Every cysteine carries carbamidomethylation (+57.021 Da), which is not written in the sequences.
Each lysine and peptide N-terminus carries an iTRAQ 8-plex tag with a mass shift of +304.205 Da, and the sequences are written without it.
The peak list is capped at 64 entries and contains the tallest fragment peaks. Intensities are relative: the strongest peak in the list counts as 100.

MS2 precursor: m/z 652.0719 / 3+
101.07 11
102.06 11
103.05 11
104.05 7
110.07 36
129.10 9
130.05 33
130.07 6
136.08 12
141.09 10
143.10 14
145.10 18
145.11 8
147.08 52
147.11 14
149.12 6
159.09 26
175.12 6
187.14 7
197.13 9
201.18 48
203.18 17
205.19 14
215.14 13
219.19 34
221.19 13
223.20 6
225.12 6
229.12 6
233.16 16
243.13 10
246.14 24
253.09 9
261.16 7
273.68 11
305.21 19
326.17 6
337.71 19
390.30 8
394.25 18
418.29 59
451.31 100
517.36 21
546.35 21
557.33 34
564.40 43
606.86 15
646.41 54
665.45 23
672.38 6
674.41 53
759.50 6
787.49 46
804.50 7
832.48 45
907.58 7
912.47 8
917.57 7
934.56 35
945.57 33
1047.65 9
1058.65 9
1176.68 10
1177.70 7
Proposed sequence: LQQLFIELTLK
Confidence in the match: 75%
Other contenders: LQQIFIELTLK (confidence 15%)
Peaks accounted for for the first candidate: 101.07: imm(Q); 102.06: imm(E); 305.21: intact tag; 390.30: a1; 418.29: b1; 451.31: y1; 546.35: b2; 564.40: y2; 646.41: prec-17^3+; 665.45: y3; 674.41: b3; 759.50: a4; 787.49: b4; 907.58: y5; 934.56: b5; 1047.65: b6; 1176.68: b7

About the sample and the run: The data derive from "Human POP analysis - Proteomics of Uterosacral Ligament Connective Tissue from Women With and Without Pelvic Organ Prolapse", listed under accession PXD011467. Sampled organism(s): Homo sapiens. Experimental condition: material: uterosacral ligament connective tissue. The peptides result from digestion with trypsin. The peptides were measured on Q Exactive.